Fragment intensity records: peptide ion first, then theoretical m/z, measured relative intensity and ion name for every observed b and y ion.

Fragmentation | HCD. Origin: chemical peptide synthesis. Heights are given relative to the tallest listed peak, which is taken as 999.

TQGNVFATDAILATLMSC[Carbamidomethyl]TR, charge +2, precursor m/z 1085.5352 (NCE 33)
[175.119]=111 <y1>
[230.114]=483 <b2>
[276.167]=61 <y2>
[287.135]=205 <b3>
[401.178]=341 <b4>
[436.197]=78 <y3>
[500.246]=319 <b5>
[523.229]=244 <y4>
[647.315]=74 <b6>
[654.270]=277 <y5>
[718.352]=39 <b7>
[767.354]=230 <y6>
[819.400]=15 <b8>
[868.402]=476 <y7>
[934.427]=24 <b9>
[939.439]=691 <y8>
[1005.464]=45 <b10>
[1052.523]=931 <y9>
[1118.548]=24 <b11>
[1165.607]=428 <y10>
[1236.644]=620 <y11>
[1351.671]=509 <y12>
[1403.717]=7 <b14>
[1452.719]=815 <y13>
[1523.756]=871 <y14>
[1670.824]=999 <y15>
[1734.873]=75 <b17>
[1769.892]=108 <y16>
[1883.935]=23 <y17>
[1940.957]=71 <y18>

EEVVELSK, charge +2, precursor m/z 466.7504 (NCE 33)
[147.113]=289 <y1>
[234.145]=999 <y2>
[347.229]=480 <y3>
[457.229]=350 <b4>
[476.271]=44 <y4>
[575.340]=740 <y5>
[803.451]=295 <y7>

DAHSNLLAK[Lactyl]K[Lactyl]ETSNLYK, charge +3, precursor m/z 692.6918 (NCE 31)
[147.113]=999 <y1>
[310.176]=378 <y2>
[324.130]=227 <b3>
[411.162]=66 <b4>
[423.260]=98 <y3>
[525.205]=113 <b5>
[527.774]=229 <y8(2+)>
[537.303]=87 <y4>
[624.335]=350 <y5>
[627.832]=173 <y9(2+)>
[638.289]=335 <b6>
[676.346]=198 <b11(2+)>
[725.383]=404 <y6>
[751.373]=319 <b7>
[822.410]=471 <b8>
[827.408]=77 <b14(2+)>
[833.457]=63 <y13(2+)>
[854.425]=639 <y7>
[965.481]=11 <b16(2+)>
[1022.527]=92 <b9>
[1054.542]=621 <y8>
[1254.658]=80 <y9>

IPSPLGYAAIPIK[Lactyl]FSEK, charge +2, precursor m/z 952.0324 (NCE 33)
[147.113]=103 <y1>
[211.144]=302 <b2>
[276.155]=29 <y2>
[298.176]=167 <b3>
[363.187]=108 <y3>
[395.229]=134 <b4>
[508.313]=53 <b5>
[510.256]=180 <y4>
[710.372]=222 <y5>
[728.398]=24 <b7>
[799.435]=29 <b8>
[803.448]=79 <y14(2+)>
[823.456]=25 <y6>
[870.472]=118 <b9>
[895.490]=22 <y16(2+)>
[920.509]=999 <y7>
[983.556]=106 <b10>
[1033.593]=145 <y8>
[1104.630]=241 <y9>
[1175.667]=269 <y10>
[1338.730]=95 <y11>
[1395.752]=220 <y12>
[1508.836]=35 <y13>
[1605.889]=44 <y14>
[1692.921]=46 <y15>

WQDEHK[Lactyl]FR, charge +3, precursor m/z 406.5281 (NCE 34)
[175.119]=416 <y1>
[261.655]=13 <y3(2+)>
[315.145]=11 <b2>
[322.187]=629 <y2>
[330.185]=423 <y4(2+)>
[394.706]=44 <y5(2+)>
[430.172]=6 <b3>
[452.220]=70 <y6(2+)>
[516.249]=12 <y7(2+)>
[522.303]=999 <y3>
[659.362]=367 <y4>
[788.405]=171 <y5>
[903.432]=114 <y6>

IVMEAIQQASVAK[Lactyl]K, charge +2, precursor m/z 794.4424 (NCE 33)
[147.113]=445 <y1>
[213.160]=999 <b2>
[344.200]=203 <b3>
[347.229]=577 <y2>
[418.266]=673 <y3>
[473.243]=247 <b4>
[517.334]=188 <y4>
[544.280]=391 <b5>
[604.366]=486 <y5>
[675.404]=533 <y6>
[803.462]=569 <y7>
[931.521]=795 <y8>
[1044.605]=752 <y9>
[1115.642]=680 <y10>
[1244.684]=362 <y11>
[1375.725]=498 <y12>

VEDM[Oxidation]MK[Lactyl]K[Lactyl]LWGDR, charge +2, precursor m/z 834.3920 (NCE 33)
[175.119]=999 <y1>
[229.118]=422 <b2>
[290.146]=172 <y2>
[344.145]=339 <b3>
[347.167]=494 <y3>
[533.247]=415 <y4>
[646.331]=250 <y5>
[846.447]=306 <y6>

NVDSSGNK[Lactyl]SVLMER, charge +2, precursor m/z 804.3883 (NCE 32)
[175.119]=426 <y1>
[214.119]=999 <b2>
[304.162]=294 <y2>
[329.146]=374 <b3>
[416.178]=103 <b4>
[435.202]=596 <y3>
[467.755]=5 <y7(2+)>
[481.215]=4 <b9(2+)>
[503.210]=14 <b5>
[524.776]=9 <y8(2+)>
[548.286]=566 <y4>
[553.287]=24 <y9(2+)>
[560.231]=63 <b6>
[587.291]=8 <b11(2+)>
[596.803]=15 <y10(2+)>
[640.319]=125 <y11(2+)>
[647.354]=251 <y5>
[674.274]=19 <b7>
[697.833]=1 <y12(2+)>
[734.387]=691 <y6>
[747.367]=6 <y13(2+)>
[874.390]=66 <b8>
[934.503]=212 <y7>
[961.422]=12 <b9>
[1048.546]=199 <y8>
[1105.567]=426 <y9>
[1173.575]=2 <b11>
[1192.599]=425 <y10>
[1279.631]=397 <y11>
[1394.658]=827 <y12>
[1433.658]=1 <b13>
[1493.726]=1 <y13>

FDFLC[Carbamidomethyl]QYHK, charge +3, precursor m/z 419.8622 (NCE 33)
[147.113]=281 <y1>
[263.103]=779 <b2>
[284.172]=685 <y2>
[368.166]=137 <y5(2+)>
[410.171]=86 <b3>
[424.708]=126 <y6(2+)>
[447.235]=350 <y3>
[498.242]=55 <y7(2+)>
[555.755]=25 <y8(2+)>
[575.294]=199 <y4>
[735.324]=999 <y5>
[848.408]=567 <y6>

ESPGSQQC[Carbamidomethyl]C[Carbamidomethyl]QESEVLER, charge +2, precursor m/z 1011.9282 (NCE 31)
[175.119]=72 <y1>
[217.082]=4 <b2>
[304.162]=58 <y2>
[371.156]=2 <b4>
[417.246]=94 <y3>
[458.188]=1 <b5>
[516.314]=56 <y4>
[586.247]=9 <b6>
[645.357]=29 <y5>
[714.305]=16 <b7>
[719.308]=6 <y11(2+)>
[732.389]=54 <y6>
[783.338]=20 <y12(2+)>
[826.854]=10 <y13(2+)>
[861.431]=54 <y7>
[874.336]=5 <b8>
[903.891]=999 <y15(2+)>
[947.407]=58 <y16(2+)>
[989.490]=56 <y8>
[1034.367]=3 <b9>
[1149.521]=72 <y9>
[1162.425]=4 <b10>
[1291.468]=14 <b11>
[1309.551]=94 <y10>
[1437.610]=46 <y11>
[1507.542]=6 <b13>
[1565.668]=10 <y12>
[1606.611]=3 <b14>
[1652.700]=3 <y13>
[1709.722]=11 <y14>
[1719.695]=4 <b15>
[1806.775]=5 <y15>

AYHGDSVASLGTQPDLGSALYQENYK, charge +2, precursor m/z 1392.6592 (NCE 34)
[147.113]=199 <y1>
[310.176]=478 <y2>
[424.219]=644 <y3>
[553.262]=485 <y4>
[681.320]=687 <y5>
[844.384]=721 <y6>
[957.468]=406 <y7>
[1028.505]=310 <y8>
[1115.537]=162 <y9>
[1116.532]=178 <b22(2+)>
[1159.538]=140 <b12>
[1172.558]=557 <y10>
[1178.569]=89 <y22(2+)>
[1285.642]=372 <y11>
[1400.669]=95 <y12>
[1497.722]=999 <y13>
[1783.850]=268 <y16>

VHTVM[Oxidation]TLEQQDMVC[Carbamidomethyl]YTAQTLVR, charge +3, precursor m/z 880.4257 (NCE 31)
[175.119]=664 <y1>
[219.129]=70 <b4(2+)>
[237.135]=272 <b2>
[274.187]=172 <y2>
[338.182]=129 <b3>
[343.171]=47 <b6(2+)>
[387.271]=112 <y3>
[399.713]=44 <b7(2+)>
[437.251]=95 <b4>
[464.234]=171 <b8(2+)>
[476.267]=88 <y8(2+)>
[488.319]=153 <y4>
[528.263]=19 <b9(2+)>
[584.286]=150 <b5>
[616.378]=407 <y5>
[649.806]=417 <b11(2+)>
[685.334]=82 <b6>
[687.415]=542 <y6>
[728.850]=31 <y12(2+)>
[764.860]=36 <b13(2+)>
[788.462]=999 <y7>
[792.879]=35 <y13(2+)>
[798.418]=298 <b7>
[844.876]=62 <b14(2+)>
[856.908]=26 <y14(2+)>
[927.460]=373 <b8>
[951.526]=564 <y8>
[1055.519]=326 <b9>
[1102.013]=9 <y18(2+)>
[1183.578]=59 <b10>
[1298.604]=184 <b11>
[1341.665]=13 <y11>
[1429.645]=42 <b12>
[1528.713]=41 <b13>

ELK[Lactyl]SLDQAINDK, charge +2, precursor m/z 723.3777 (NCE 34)
[147.113]=790 <y1>
[243.134]=260 <b2>
[262.140]=207 <y2>
[376.183]=725 <y3>
[443.250]=343 <b3>
[489.267]=285 <y4>
[560.304]=245 <y5>
[602.314]=190 <y10(2+)>
[803.389]=689 <y7>
[916.473]=427 <y8>
[1003.505]=999 <y9>
[1203.622]=288 <y10>

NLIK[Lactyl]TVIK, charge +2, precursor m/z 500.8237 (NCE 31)
[147.113]=264 <y1>
[228.134]=502 <b2>
[260.197]=119 <y2>
[271.171]=20 <b4(2+)>
[330.718]=23 <y5(2+)>
[341.218]=162 <b3>
[359.265]=62 <y3>
[387.260]=112 <y6(2+)>
[443.802]=58 <y7(2+)>
[460.313]=194 <y4>
[541.334]=14 <b4>
[642.382]=6 <b5>
[660.429]=733 <y5>
[773.513]=999 <y6>
[854.535]=9 <b7>
[886.597]=42 <y7>